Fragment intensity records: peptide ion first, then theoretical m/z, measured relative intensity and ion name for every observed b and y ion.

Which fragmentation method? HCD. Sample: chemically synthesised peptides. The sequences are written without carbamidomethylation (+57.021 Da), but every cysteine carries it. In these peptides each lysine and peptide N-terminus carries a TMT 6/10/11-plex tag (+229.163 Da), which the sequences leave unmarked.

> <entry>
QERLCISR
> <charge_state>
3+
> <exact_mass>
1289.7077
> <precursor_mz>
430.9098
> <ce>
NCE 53
| Product m/z | INTENSITY % | assignment |
| ----- | ----- | ----- |
| 175.119 | 100 | y1+ |
| 262.151 | 42 | y2+ |
| 322.190 | 37 | b3++ |
| 358.229 | 68 | b1+ |
| 375.235 | 18 | y3+ |
| 487.271 | 35 | b2+ |
| 535.266 | 30 | y4+ |
| 648.350 | 11 | y5+ |
| 916.487 | 2 | b5+ |

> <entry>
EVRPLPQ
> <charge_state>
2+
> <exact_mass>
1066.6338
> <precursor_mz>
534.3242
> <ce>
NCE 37
| Product m/z | INTENSITY % | assignment |
| ----- | ----- | ----- |
| 147.076 | 23 | y1+ |
| 244.129 | 100 | y2+ |
| 356.221 | 26 | b4++ |
| 357.213 | 2 | y3+ |
| 412.763 | 20 | b5++ |
| 454.266 | 2 | y4+ |
| 461.290 | 11 | b6++ |
| 614.382 | 9 | b3+ |
| 711.435 | 6 | b4+ |
| 824.519 | 32 | b5+ |

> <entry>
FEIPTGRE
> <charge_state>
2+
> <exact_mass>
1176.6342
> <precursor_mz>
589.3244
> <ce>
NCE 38
| Product m/z | INTENSITY % | assignment |
| ----- | ----- | ----- |
| 148.060 | 6 | y1+ |
| 304.162 | 3 | y2+ |
| 361.183 | 4 | y3+ |
| 377.239 | 22 | b1+ |
| 462.231 | 3 | y4+ |
| 506.281 | 100 | b2+ |
| 515.798 | 34 | b7++ |
| 559.283 | 39 | y5+ |
| 619.365 | 92 | b3+ |
| 672.367 | 42 | y6+ |
| 716.418 | 6 | b4+ |
| 801.410 | 24 | y7+ |
| 817.466 | 13 | b5+ |
| 874.487 | 9 | b6+ |

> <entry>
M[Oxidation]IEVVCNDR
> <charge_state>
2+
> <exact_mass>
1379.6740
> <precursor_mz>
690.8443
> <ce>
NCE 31
| Product m/z | INTENSITY % | assignment |
| ----- | ----- | ----- |
| 175.119 | 100 | y1+ |
| 290.146 | 3 | y2+ |
| 377.206 | 23 | b1+ |
| 404.189 | 3 | y3+ |
| 490.290 | 10 | b2+ |
| 564.219 | 11 | y4+ |
| 619.332 | 22 | b3+ |
| 663.288 | 15 | y5+ |
| 718.401 | 23 | b4+ |
| 762.356 | 27 | y6+ |
| 817.469 | 26 | b5+ |
| 891.399 | 27 | y7+ |
| 977.500 | 7 | b6+ |
| 1004.483 | 40 | y8+ |
| 1206.570 | 30 | b8+ |

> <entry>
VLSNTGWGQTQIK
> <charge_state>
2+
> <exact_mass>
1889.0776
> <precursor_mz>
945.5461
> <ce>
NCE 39
| Product m/z | INTENSITY % | assignment |
| ----- | ----- | ----- |
| 329.239 | 100 | b1+ |
| 376.276 | 83 | y1+ |
| 442.323 | 49 | b2+ |
| 489.360 | 35 | y2+ |
| 529.355 | 29 | b3+ |
| 617.418 | 20 | y3+ |
| 643.398 | 28 | b4+ |
| 718.466 | 30 | y4+ |
| 744.445 | 19 | b5+ |
| 801.467 | 34 | b6+ |
| 846.525 | 7 | y5+ |
| 903.546 | 34 | y6+ |
| 987.546 | 14 | b7+ |
| 1044.568 | 11 | b8+ |
| 1089.625 | 9 | y7+ |
| 1146.647 | 14 | y8+ |
| 1172.626 | 12 | b9+ |
| 1247.695 | 8 | y9+ |
| 1273.674 | 5 | b10+ |
| 1361.737 | 6 | y10+ |
| 1401.732 | 8 | b11+ |
| 1448.770 | 9 | y11+ |
| 1514.816 | 3 | b12+ |
| 1561.854 | 8 | y12+ |

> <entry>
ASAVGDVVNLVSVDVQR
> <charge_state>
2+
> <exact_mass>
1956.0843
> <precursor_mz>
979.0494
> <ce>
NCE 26
| Product m/z | INTENSITY % | assignment |
| ----- | ----- | ----- |
| 402.246 | 100 | y3+ |
| 558.345 | 50 | b4+ |
| 730.393 | 100 | b6+ |
| 1227.706 | 50 | y11+ |

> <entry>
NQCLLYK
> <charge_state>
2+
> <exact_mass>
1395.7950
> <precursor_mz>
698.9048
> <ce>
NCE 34
| Product m/z | INTENSITY % | assignment |
| ----- | ----- | ----- |
| 344.213 | 64 | b1+ |
| 376.276 | 100 | y1+ |
| 472.272 | 53 | b2+ |
| 539.339 | 92 | y2+ |
| 632.302 | 57 | b3+ |
| 652.423 | 62 | y3+ |
| 745.386 | 66 | b4+ |
| 765.507 | 25 | y4+ |
| 858.471 | 74 | b5+ |
| 925.538 | 35 | y5+ |
| 1021.534 | 26 | b6+ |
| 1053.596 | 17 | y6+ |

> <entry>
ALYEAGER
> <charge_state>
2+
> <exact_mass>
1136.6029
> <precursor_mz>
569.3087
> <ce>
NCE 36
| Product m/z | INTENSITY % | assignment |
| ----- | ----- | ----- |
| 175.119 | 100 | y1+ |
| 301.207 | 51 | b1+ |
| 304.162 | 6 | y2+ |
| 361.183 | 7 | y3+ |
| 414.291 | 50 | b2+ |
| 432.220 | 87 | y4+ |
| 561.263 | 11 | y5+ |
| 577.355 | 49 | b3+ |
| 706.397 | 94 | b4+ |
| 724.326 | 25 | y6+ |
| 777.434 | 32 | b5+ |
| 834.456 | 37 | b6+ |
| 837.410 | 33 | y7+ |
| 963.498 | 32 | b7+ |

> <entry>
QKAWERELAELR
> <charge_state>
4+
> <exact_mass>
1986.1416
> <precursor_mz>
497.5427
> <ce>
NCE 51
| Product m/z | INTENSITY % | assignment |
| ----- | ----- | ----- |
| 175.119 | 100 | y1+ |
| 288.203 | 88 | y2+ |
| 393.766 | 29 | b3++ |
| 417.246 | 8 | y3+ |
| 419.920 | 6 | b6+++ |
| 443.759 | 2 | y7++ |
| 462.935 | 5 | b7+++ |
| 486.805 | 11 | b4++ |
| 488.283 | 23 | y4+ |
| 500.629 | 2 | b8+++ |
| 551.326 | 14 | b5++ |
| 567.323 | 1 | b10+++ |
| 601.367 | 18 | y5+ |
| 636.838 | 2 | y10++ |
| 693.898 | 2 | b7++ |
| 715.487 | 2 | b2+ |
| 730.409 | 10 | y6+ |
| 815.467 | 4 | y11++ |

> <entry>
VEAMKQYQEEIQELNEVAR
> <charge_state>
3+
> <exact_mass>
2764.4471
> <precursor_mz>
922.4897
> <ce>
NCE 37
| Product m/z | INTENSITY % | assignment |
| ----- | ----- | ----- |
| 175.119 | 62 | y1+ |
| 246.156 | 15 | y2+ |
| 329.239 | 41 | b1+ |
| 345.224 | 31 | y3+ |
| 458.281 | 48 | b2+ |
| 474.267 | 12 | y4+ |
| 509.312 | 32 | b5++ |
| 529.318 | 34 | b3+ |
| 573.341 | 59 | b6++ |
| 588.310 | 18 | y5+ |
| 654.873 | 40 | b7++ |
| 660.359 | 22 | b4+ |
| 701.394 | 40 | y6+ |
| 718.902 | 50 | b8++ |
| 783.424 | 52 | b9++ |
| 830.437 | 24 | y7+ |
| 847.945 | 100 | b10++ |
| 904.487 | 38 | b11++ |
| 958.495 | 33 | y8+ |
| 968.516 | 29 | b12++ |
| 1017.617 | 4 | b5+ |
| 1033.037 | 32 | b13++ |
| 1053.555 | 10 | y15++ |
| 1071.579 | 30 | y9+ |
| 1089.579 | 5 | b14++ |
| 1119.075 | 8 | y16++ |
| 1145.675 | 6 | b6+ |
| 1146.601 | 11 | b15++ |
| 1154.594 | 14 | y17++ |
| 1200.622 | 24 | y10+ |
| 1211.122 | 9 | b16++ |
| 1219.115 | 17 | y18++ |
| 1260.656 | 3 | b17++ |
| 1296.175 | 18 | b18++ |
| 1308.739 | 3 | b7+ |
| 1329.664 | 23 | y11+ |
| 1436.797 | 1 | b8+ |
| 1457.723 | 14 | y12+ |
| 1565.840 | 2 | b9+ |
| 1620.786 | 16 | y13+ |
| 1694.882 | 2 | b10+ |
| 1748.845 | 8 | y14+ |